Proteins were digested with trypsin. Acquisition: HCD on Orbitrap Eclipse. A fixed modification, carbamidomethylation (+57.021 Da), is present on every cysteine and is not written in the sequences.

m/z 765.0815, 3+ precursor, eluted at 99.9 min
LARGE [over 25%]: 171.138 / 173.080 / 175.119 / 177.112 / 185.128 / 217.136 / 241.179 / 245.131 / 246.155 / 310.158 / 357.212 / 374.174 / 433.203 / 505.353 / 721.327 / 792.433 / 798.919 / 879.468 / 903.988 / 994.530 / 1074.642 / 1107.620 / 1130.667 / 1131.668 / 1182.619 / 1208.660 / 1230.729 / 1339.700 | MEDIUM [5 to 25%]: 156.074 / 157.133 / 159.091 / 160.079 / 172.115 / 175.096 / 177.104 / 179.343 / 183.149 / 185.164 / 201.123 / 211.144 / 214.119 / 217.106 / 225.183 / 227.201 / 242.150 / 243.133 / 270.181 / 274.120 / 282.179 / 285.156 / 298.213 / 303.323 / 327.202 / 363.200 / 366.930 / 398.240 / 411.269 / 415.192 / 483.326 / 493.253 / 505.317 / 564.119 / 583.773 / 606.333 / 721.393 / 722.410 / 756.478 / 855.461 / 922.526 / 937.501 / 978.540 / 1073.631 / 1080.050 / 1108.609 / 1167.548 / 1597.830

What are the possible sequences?
MIELPLSGLMTIGFDIAKSTR, firm

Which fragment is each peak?
175.119 is y1, 217.136 is a2, 245.131 is b2, 363.200 is y3, 374.174 is b3, 798.919 is y15 2+, 855.461 is y16 2+, 903.988 is y17 2+, 937.501 is y8, 994.530 is y9, 1107.620 is y10, 1208.660 is y11, 1339.700 is y12

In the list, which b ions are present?
b2 and b3.

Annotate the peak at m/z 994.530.
m/z 994.530 is identified as y9, representing the last 9 residues (GFDIAKSTR), charge 1+.

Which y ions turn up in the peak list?
y1, y3, y8, y9, y10, y11, y12, y15, y16 and y17.

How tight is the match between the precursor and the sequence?
+0.2 ppm, based on a calculated m/z of 765.0813.